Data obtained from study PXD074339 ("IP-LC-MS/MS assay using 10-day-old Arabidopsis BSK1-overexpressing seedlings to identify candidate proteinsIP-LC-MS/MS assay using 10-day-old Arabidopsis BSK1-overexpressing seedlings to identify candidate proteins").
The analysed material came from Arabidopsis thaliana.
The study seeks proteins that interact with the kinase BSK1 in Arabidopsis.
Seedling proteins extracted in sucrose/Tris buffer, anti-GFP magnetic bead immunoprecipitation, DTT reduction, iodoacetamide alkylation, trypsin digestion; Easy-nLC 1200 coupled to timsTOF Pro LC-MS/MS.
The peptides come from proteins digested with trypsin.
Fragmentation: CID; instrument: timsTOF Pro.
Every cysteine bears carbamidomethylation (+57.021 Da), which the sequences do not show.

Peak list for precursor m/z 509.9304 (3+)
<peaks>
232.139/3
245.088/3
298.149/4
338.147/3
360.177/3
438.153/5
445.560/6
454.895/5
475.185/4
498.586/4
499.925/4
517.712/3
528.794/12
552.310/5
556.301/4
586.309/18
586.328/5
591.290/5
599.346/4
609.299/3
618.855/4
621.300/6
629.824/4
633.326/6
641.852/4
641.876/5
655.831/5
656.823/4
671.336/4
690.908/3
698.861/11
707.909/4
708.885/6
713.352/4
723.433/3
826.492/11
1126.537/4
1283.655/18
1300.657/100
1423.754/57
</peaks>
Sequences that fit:
* NIEDVMSAVHTRR: strong, 90%
Mods: none | Elemental formula: C62H106N22O21S | Precursor error: +4.6 ppm | Cleavages seen: 3 of 12 | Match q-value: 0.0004 | Precursor neutral mass: 1526.769 Da | Order not shown by the fragments: N1-I2, V5-R13
Annotated peaks: 475.185: internal-EDVM, 528.794: y9(2+), 552.310: y4-NH3, 586.309: y10(2+), 698.861: y12-NH3(2+), 1300.657: y11